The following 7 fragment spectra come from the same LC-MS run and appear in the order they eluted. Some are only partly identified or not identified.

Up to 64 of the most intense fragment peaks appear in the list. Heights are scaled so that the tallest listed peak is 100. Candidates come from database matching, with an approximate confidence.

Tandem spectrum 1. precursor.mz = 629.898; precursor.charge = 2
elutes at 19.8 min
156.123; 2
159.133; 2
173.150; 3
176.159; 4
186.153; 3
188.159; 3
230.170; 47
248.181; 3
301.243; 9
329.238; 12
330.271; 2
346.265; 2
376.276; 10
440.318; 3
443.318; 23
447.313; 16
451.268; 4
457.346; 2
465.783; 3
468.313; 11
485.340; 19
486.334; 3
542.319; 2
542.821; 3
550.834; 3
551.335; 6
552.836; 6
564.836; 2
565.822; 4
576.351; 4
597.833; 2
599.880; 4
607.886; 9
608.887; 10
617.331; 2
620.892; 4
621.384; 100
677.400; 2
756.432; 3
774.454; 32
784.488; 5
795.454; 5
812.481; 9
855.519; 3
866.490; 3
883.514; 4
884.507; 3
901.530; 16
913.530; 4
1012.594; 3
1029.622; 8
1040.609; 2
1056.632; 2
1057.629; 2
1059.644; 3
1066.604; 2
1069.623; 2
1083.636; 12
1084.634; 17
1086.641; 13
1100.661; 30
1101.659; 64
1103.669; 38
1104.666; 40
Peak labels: intact tag 230.170 | a(1) 301.243 | b(1) 329.238 | y(1) 376.276 | y(2) 447.313 | a(2) 457.346 | y(6)^2+ 465.783 | b(2)-NH3 468.313 | b(2) 485.340 | y(3) 576.351 | p-H2O^2+ 620.892 | p-NH3^2+ 621.384 | y(4) 677.400 | y(5) 774.454 | a(5) 784.488 | b(5)-NH3 795.454 | b(5) 812.481 | a(6) 855.519 | b(6)-NH3 866.490 | b(6) 883.514 | y(6)-NH3 913.530
Suggested sequence: (+229.16)-VRPTEAK(+229.16)
How sure: 99%
Also possible: none

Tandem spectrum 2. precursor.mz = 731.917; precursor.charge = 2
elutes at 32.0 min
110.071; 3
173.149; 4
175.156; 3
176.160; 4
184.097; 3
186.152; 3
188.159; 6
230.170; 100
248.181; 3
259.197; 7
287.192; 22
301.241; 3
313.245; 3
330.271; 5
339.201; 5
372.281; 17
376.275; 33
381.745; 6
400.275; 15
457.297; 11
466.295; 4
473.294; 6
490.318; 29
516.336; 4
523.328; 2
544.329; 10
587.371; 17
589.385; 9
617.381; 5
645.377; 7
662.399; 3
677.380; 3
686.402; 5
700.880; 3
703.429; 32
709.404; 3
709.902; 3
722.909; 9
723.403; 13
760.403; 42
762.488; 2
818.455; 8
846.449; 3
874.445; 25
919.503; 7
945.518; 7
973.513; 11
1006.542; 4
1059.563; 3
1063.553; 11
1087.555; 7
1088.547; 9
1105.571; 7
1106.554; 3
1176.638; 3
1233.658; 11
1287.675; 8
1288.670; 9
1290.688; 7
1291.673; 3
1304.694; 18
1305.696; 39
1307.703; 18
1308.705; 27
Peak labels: intact tag 230.170 | a(1) 259.197 | b(1) 287.192 | a(2) 372.281 | y(1) 376.275 | b(2) 400.275 | b(3) 457.297 | y(2)-NH3 473.294 | y(2) 490.318 | a(4) 516.336 | b(4) 544.329 | y(3) 589.385 | a(5) 617.381 | b(5) 645.377 | y(4)-NH3 686.402 | y(4) 703.429 | p-H2O^2+ 722.909 | p-NH3^2+ 723.403 | b(6) 760.403 | y(5) 818.455 | a(7) 846.449 | b(7) 874.445 | y(6) 919.503 | a(8) 945.518 | b(8) 973.513 | y(7) 1006.542 | a(9) 1059.563 | y(8) 1063.553 | b(9) 1087.555 | y(9) 1176.638
Suggested sequence: (+229.16)-GLGSTDNVNK(+229.16)
How sure: 99%
Also possible: none

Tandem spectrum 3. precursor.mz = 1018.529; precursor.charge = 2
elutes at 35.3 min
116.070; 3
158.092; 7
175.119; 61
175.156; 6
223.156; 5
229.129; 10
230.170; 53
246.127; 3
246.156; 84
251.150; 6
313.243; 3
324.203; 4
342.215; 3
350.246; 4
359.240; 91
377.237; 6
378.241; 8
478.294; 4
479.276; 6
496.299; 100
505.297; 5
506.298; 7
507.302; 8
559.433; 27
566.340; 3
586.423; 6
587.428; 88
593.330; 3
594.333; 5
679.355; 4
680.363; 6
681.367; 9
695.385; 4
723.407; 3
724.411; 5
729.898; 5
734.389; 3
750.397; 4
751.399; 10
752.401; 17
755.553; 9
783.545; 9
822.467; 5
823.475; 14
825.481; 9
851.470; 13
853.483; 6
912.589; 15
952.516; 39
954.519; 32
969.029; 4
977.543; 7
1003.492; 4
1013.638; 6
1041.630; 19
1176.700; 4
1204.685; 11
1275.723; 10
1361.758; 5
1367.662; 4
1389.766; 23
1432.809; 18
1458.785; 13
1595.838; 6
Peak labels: y(1)-NH3 158.092 | y(1) 175.119 | internal HL-CO 223.156 | y(2)-NH3 229.129 | intact tag 230.170 | y(2) 246.156 | internal HL 251.150 | y(3)-NH3 342.215 | y(3) 359.240 | y(4)-NH3 479.276 | y(4) 496.299 | a(1) 559.433 | b(1) 587.428 | b(6)-NH3^2+ 594.333 | b(8)^2+ 695.385 | a(3) 755.553 | b(3) 783.545 | b(4) 912.589 | a(5) 1013.638 | b(5) 1041.630 | a(6) 1176.700 | b(6) 1204.685 | b(7) 1275.723 | b(8) 1389.766
Suggested sequence: (+229.16)-K(+229.16)PVEEYANC(+47.98)HLAR
How sure: 90%
Also possible: none

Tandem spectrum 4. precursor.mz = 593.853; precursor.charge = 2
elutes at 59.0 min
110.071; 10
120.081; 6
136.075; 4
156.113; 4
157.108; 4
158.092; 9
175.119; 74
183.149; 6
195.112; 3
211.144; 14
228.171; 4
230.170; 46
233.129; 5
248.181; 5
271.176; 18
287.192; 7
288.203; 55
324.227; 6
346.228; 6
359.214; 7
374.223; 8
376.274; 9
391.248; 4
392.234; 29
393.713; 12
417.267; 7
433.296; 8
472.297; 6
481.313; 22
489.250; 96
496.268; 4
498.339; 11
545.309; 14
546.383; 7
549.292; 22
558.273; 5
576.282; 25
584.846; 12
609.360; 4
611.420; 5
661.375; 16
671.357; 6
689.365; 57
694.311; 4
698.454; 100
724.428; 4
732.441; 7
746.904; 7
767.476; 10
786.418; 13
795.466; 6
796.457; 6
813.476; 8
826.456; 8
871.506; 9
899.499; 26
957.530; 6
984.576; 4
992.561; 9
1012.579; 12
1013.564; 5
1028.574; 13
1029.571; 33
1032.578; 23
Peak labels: y(1)-H2O 157.108 | y(1)-NH3 158.092 | y(1) 175.119 | internal LP-CO 183.149 | internal LP 211.144 | intact tag 230.170 | y(2)-NH3 271.176 | b(1) 287.192 | y(2) 288.203 | internal LPL 324.227 | a(2) 346.228 | b(2) 374.223 | y(4)-NH3 481.313 | b(3) 489.250 | y(4) 498.339 | b(4)-H2O 558.273 | b(4) 576.282 | p-H2O^2+ 584.846 | y(5) 611.420 | b(5)-H2O 671.357 | b(5) 689.365 | y(6) 698.454 | b(6) 786.418 | y(7)-H2O 795.466 | y(7)-NH3 796.457 | y(7) 813.476 | a(7) 871.506 | b(7) 899.499 | b(8) 1012.579
Suggested sequence: (+229.16)-GSN(+0.98)SLPLLR
How sure: 99%
Also possible: none

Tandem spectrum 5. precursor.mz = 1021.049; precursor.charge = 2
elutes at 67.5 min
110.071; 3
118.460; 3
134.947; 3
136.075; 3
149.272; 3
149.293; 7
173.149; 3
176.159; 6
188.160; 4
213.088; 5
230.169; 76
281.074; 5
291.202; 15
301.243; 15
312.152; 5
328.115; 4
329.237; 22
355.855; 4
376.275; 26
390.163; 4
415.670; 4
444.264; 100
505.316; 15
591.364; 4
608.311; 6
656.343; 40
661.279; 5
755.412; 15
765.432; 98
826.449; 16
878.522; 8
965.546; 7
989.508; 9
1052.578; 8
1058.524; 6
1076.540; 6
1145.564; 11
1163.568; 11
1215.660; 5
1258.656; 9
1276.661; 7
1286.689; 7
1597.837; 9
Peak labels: imm. Y 136.075 | internal DP 213.088 | intact tag 230.169 | a(1) 301.243 | internal PDV 312.152 | internal DPD 328.115 | b(1) 329.237 | y(1) 376.275 | internal PYE 390.163 | b(2) 444.264 | y(2) 505.316 | b(4) 656.343 | b(5) 755.412 | y(4) 765.432 | b(6) 826.449 | y(5) 878.522 | y(6) 965.546 | b(7) 989.508 | y(7) 1052.578 | b(8)-H2O 1058.524 | b(8) 1076.540 | b(9)-H2O 1145.564 | b(9) 1163.568 | b(10)-H2O 1258.656 | b(10) 1276.661 | y(9) 1286.689 | y(12) 1597.837
Suggested sequence: (+229.16)-VDPDVAYSSIPYEK(+229.16)
How sure: 99%
Also possible: none

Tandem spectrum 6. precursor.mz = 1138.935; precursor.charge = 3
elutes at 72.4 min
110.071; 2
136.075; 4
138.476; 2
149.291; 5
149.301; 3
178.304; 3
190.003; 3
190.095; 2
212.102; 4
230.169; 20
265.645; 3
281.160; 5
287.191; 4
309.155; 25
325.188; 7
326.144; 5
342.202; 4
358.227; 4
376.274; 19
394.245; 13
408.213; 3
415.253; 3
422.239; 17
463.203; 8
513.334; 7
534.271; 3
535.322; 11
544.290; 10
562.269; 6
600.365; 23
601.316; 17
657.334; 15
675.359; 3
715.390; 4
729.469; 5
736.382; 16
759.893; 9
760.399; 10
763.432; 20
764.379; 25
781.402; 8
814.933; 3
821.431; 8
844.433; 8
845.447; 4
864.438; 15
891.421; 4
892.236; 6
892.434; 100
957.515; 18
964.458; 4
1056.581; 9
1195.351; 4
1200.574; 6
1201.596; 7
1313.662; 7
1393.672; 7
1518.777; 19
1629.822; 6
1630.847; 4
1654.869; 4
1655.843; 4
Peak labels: imm. H 110.071 | imm. Y 136.075 | internal PN 212.102 | intact tag 230.169 | b(1) 287.191 | internal PPN 309.155 | internal PNI 325.188 | internal PGGN 326.144 | internal ILD 342.202 | b(2) 358.227 | y(1) 376.274 | b(3) 415.253 | internal PPNI 422.239 | internal PGGNH 463.203 | y(2) 513.334 | internal PPNII 535.322 | b(4) 544.290 | internal PGGNHV 562.269 | y(3) 600.365 | b(5) 601.316 | y(4) 715.390 | a(6) 736.382 | y(12)^2+ 759.893 | y(12)^2+ M+1 760.399 | b(6) 764.379 | y(5) 844.433 | a(7) 864.438 | b(7) 892.434 | y(6) 957.515 | y(7) 1056.581 | b(10) 1200.574 | b(11) 1313.662 | y(12) 1518.777 | y(13)-NH3 1629.822 | b(14) 1654.869
Suggested sequence: (+229.16)-GAGEGYQPPNIILDIQPGGNHVIEDSHK(+229.16) as its M+1 isotope
How sure: 99%
Also possible: none

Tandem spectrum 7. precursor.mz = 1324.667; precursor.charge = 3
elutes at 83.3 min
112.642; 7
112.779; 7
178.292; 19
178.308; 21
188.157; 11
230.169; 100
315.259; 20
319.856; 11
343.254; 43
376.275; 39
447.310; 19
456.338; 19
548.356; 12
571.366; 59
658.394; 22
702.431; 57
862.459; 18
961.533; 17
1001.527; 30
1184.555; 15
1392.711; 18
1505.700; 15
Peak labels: intact tag 230.169 | a(1) 315.259 | b(1) 343.254 | y(1) 376.275 | y(2) 447.310 | b(2) 456.338 | y(3) 548.356 | b(3) 571.366 | b(4) 658.394 | y(5) 702.431 | y(6) 862.459 | y(7) 961.533 | b(7) 1001.527
Suggested sequence: (+229.16)-ILDSVEDNYIVLNK(+229.16)DDNEEC(+57.02)GDVC(+57.02)PGTAK(+229.16) as its M+2 isotope
How sure: 50%
Also possible: (+229.16)-ILDSVEDN(+0.98)YIVLNK(+229.16)DDNEEC(+57.02)GDVC(+57.02)PGTAK(+229.16) as its M+1 isotope, probability 25%; (+229.16)-ILDSVEDNYIVLNK(+229.16)DDN(+0.98)EEC(+57.02)GDVC(+57.02)PGTAK(+229.16) as its M+1 isotope, probability 5%; (+229.16)-ILDSVEDNYIVLN(+0.98)K(+229.16)DDNEEC(+57.02)GDVC(+57.02)PGTAK(+229.16) as its M+1 isotope, probability 5%

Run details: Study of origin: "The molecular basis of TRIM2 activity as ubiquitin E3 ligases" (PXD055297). Organisms in this study: Homo sapiens and Mus musculus. Recorded for this sample: method: TMT isobaric labelling, high pH reversed-phase fractionation, nanoLC-MS/MS DDA; fraction: fraction 11. Digested with trypsin. Precursors were fragmented using HCD.